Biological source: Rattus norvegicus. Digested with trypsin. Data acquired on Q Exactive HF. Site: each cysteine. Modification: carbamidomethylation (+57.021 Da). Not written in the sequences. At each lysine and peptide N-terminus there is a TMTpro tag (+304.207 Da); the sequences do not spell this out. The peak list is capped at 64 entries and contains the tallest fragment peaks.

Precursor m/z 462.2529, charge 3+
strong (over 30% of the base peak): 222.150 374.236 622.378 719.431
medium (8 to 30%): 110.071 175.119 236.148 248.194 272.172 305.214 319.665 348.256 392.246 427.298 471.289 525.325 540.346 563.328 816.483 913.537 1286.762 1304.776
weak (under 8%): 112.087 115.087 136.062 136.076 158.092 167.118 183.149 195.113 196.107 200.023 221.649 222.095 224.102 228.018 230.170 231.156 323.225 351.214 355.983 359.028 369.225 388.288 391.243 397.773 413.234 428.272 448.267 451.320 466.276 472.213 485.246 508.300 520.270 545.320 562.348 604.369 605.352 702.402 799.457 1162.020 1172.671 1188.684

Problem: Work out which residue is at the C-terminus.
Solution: Arginine (R)

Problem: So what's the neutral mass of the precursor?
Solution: In daltons, 1383.737, from (m/z − 1.00728) × 3.

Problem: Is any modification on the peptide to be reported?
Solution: Yes, the peptide bears phosphorylation on S1.

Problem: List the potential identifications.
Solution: {"S[Phospho]PPPPPPRR": 0.99}

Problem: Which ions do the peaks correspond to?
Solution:
112.09,imm R-NH3
158.09,y1-NH3+
175.12,y1+
305.21,intact tag
351.21,int. PPR
428.27,y3+
448.27,int. PPPR
471.29,b2-H3PO4+
472.21,b1+
508.30,y4-NH3+
525.33,y4+
545.32,int. PPPPR
605.35,y5-NH3+
622.38,y5+
702.40,y6-NH3+
719.43,y6+
799.46,y7-NH3+
816.48,y7+
913.54,y8+

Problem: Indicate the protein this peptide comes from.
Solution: SRC kinase signaling inhibitor 1 (Srcin1, Q9QXY2), residues 1037 to 1045.

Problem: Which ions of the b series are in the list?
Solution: b1.